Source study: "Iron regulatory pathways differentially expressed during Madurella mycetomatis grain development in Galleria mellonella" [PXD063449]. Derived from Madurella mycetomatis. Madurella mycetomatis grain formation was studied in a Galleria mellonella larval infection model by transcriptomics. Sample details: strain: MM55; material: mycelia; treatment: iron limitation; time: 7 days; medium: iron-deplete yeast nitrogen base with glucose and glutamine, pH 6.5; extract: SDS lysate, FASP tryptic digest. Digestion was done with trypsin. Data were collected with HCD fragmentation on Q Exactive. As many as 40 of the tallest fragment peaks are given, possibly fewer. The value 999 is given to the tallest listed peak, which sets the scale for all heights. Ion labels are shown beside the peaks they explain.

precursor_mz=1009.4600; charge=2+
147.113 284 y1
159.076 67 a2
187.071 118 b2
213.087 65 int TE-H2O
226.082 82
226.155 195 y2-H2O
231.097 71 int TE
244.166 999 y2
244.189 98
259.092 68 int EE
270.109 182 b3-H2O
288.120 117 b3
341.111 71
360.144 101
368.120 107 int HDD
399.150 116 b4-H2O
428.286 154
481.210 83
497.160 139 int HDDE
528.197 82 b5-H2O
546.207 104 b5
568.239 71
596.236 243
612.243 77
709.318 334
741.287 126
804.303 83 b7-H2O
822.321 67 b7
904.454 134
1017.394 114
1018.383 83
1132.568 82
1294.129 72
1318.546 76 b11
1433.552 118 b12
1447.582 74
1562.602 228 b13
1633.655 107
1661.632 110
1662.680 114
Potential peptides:
#1 DATEEFEMLHDDEVIPK (0.99)
Precursor error: +3.4 ppm
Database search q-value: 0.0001
From protein: fumarate reductase (NADH) (MMYC01_206664, A0A175VVK1)
Location: 584-600
Species: Madurella mycetomatis
Residues the ladder does not order: D1-A2, F6-E7, M8-D11, V14-I15